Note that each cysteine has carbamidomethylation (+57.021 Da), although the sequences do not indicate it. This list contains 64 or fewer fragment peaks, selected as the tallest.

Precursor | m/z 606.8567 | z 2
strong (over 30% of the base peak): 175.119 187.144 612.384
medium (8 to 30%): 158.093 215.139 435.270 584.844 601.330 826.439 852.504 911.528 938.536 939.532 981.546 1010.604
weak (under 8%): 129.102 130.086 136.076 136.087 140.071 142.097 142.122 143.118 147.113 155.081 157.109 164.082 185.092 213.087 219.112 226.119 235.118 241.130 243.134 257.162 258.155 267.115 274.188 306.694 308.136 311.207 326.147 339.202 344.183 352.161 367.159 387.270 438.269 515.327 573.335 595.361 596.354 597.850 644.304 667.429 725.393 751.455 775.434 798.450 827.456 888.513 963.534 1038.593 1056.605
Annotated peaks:
a2	187.144
y6	612.384
y1	175.119
y9-NH3	981.546
b2	215.139
y8²⁺	435.270
y8-NH3	852.504
a10	1010.604
b9	939.532
b8	826.439
a9	911.528
b5	601.330
y1-NH3	158.093
y2-NH3	257.162
b3	344.183
b10	1038.593
y7-NH3	751.455
y6-NH3	595.361
y2	274.188
int(PGAI)	339.202
int(PGA)	226.119
int(IE)	243.134
int(PG)	155.081
prec-H2O²⁺	597.850
y5	515.327
int(TR)	258.155
a5	573.335
a8	798.450
y1-H2O	157.109
y6²⁺	306.694
int(PGAIV)	438.269
y3	387.270
Candidate sequences:
1) TIETRPGAIVR - very high, 99%
Modified residues: none | Molecular formula: C52H93N17O16 | Precursor mass error: +0.2 ppm | Bonds covered: 7 of 10 | Protein match: 30S ribosomal protein S1 (rpsA, B4ET27) | Order not shown by the fragments: T1-I2, T4-R5, G7-A8

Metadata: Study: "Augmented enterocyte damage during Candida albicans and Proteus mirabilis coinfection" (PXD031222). Organisms in this study: Candida albicans and Proteus mirabilis HI4320. Conditions of this sample: strain: HI4320; medium: KBM cell culture medium; treatment: none (unconditioned medium); time: 5 h. The proteins underwent trypsin digestion. Mass spectrometer used: Q Exactive HF.